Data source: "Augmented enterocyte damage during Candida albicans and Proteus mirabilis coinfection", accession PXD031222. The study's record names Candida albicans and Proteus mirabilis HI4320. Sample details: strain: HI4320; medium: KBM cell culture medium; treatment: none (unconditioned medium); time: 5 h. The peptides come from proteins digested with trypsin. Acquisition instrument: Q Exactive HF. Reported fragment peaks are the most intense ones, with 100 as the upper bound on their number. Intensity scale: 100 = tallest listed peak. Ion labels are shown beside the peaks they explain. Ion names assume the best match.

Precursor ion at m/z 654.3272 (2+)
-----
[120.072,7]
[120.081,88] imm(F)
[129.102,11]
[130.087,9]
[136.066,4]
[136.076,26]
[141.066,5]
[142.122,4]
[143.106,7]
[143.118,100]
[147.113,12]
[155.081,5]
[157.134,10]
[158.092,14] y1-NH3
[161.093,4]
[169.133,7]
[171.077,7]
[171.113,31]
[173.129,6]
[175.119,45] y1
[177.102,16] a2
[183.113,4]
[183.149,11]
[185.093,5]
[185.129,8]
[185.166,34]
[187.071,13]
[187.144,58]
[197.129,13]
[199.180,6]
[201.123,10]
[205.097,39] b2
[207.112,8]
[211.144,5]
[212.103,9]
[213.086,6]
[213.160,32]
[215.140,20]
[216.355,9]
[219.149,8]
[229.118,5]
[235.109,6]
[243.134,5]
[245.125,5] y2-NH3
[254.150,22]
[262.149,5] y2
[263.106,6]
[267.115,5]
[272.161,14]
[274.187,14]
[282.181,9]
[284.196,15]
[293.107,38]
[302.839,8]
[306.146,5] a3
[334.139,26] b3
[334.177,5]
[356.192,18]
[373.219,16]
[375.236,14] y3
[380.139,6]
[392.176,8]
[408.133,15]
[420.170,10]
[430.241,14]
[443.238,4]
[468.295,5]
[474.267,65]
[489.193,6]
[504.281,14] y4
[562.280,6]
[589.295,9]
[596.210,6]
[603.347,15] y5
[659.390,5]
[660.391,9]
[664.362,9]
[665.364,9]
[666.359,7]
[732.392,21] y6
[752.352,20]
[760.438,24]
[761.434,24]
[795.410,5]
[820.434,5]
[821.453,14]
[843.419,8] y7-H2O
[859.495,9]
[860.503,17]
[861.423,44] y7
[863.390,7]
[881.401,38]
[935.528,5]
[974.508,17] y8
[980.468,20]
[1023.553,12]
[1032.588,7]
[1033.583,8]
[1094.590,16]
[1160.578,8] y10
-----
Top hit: FGEIEEVELSR - 99%
Precursor error: -0.5 ppm | Share of listed intensity explained: 25% | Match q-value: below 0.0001 | Source protein: Acetyltransferase component of pyruvate dehydrogenase complex (aceF, B4F0Y7) | Protein positions: 388-398 | Organism: Proteus mirabilis | Order not shown by the fragments: none